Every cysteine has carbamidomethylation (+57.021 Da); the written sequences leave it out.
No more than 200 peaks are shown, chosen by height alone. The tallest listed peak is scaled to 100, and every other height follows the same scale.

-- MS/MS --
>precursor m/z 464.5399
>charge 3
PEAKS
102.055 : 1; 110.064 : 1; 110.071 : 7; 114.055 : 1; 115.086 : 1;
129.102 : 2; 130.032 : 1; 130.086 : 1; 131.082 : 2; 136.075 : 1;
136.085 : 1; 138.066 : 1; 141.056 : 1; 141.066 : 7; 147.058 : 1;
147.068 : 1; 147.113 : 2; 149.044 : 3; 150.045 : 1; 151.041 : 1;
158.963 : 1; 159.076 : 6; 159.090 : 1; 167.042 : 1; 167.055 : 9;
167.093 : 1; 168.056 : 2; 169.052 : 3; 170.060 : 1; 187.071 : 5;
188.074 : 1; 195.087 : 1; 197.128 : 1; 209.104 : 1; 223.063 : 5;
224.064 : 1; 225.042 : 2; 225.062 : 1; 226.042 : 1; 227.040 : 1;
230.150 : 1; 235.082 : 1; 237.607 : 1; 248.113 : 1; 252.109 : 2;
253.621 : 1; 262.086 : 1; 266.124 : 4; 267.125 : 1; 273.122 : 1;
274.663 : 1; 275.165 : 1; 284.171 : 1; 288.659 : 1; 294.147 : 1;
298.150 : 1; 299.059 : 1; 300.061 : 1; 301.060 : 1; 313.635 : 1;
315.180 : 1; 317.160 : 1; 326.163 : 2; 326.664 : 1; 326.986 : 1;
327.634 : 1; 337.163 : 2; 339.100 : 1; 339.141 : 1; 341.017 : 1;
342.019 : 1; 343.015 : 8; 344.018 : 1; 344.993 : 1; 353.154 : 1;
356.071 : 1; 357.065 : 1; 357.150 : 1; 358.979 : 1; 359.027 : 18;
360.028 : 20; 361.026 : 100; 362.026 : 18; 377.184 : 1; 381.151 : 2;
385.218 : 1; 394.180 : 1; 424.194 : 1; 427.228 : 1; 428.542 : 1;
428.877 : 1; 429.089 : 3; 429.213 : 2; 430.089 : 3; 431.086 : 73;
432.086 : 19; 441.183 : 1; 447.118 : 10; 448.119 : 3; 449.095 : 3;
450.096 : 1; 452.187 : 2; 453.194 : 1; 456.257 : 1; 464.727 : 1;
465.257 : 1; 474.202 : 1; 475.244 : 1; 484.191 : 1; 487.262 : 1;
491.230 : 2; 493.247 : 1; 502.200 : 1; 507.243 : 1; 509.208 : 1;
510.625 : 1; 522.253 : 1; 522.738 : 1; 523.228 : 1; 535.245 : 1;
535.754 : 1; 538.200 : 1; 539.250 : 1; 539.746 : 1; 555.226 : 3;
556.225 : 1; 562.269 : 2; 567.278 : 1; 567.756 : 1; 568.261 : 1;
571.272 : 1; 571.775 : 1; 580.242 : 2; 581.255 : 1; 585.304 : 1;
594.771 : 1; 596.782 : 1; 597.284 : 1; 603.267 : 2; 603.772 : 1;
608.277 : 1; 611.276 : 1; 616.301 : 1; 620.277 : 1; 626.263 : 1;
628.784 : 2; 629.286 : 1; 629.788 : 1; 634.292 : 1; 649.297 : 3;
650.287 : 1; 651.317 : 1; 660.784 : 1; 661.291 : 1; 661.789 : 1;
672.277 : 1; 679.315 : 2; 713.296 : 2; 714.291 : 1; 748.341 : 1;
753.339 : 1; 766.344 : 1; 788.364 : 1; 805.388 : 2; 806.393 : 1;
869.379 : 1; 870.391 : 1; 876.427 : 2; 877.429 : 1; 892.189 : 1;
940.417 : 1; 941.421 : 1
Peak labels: -
Top hit: none found

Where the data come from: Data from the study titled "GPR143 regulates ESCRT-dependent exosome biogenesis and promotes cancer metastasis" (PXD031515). Biological source: Homo sapiens. The instrument used was Q Exactive.